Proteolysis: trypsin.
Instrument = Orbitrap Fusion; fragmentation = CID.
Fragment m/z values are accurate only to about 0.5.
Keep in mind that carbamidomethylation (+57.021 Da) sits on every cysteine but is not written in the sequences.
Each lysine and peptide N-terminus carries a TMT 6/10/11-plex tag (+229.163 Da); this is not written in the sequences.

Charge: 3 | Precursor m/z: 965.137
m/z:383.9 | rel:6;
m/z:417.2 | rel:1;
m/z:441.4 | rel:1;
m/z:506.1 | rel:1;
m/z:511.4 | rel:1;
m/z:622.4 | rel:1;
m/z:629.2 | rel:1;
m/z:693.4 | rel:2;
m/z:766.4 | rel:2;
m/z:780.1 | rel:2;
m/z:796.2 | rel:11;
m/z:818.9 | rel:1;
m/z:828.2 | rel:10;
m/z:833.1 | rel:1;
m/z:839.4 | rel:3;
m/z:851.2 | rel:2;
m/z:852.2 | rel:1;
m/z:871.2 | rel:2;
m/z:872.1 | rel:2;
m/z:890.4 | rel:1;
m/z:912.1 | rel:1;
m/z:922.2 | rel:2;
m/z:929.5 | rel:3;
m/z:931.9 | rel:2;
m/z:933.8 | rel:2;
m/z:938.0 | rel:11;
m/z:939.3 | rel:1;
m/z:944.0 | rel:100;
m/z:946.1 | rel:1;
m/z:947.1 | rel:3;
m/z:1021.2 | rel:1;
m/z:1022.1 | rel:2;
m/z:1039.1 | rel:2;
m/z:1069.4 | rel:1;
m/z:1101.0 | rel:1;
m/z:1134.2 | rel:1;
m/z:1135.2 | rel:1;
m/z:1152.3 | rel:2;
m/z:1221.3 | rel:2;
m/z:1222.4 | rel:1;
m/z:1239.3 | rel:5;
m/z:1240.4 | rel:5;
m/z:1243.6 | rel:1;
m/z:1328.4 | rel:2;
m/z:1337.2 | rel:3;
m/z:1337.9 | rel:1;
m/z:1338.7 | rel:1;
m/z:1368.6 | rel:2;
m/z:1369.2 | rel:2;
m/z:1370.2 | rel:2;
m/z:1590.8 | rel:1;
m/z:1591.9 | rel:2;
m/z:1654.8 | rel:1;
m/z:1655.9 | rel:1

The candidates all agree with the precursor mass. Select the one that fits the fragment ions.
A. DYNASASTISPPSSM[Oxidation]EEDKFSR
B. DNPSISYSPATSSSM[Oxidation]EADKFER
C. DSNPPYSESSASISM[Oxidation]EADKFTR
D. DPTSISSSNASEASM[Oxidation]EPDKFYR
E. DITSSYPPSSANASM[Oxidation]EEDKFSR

A - DYNASASTISPPSSM[Oxidation]EEDKFSR.

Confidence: 99%
Fragment assignments:
  383.9 y4^2+
  828.2 y12^2+
  796.2 y20^3+
  938.0 b7
  1239.3 b10
  1240.4 b10 isotope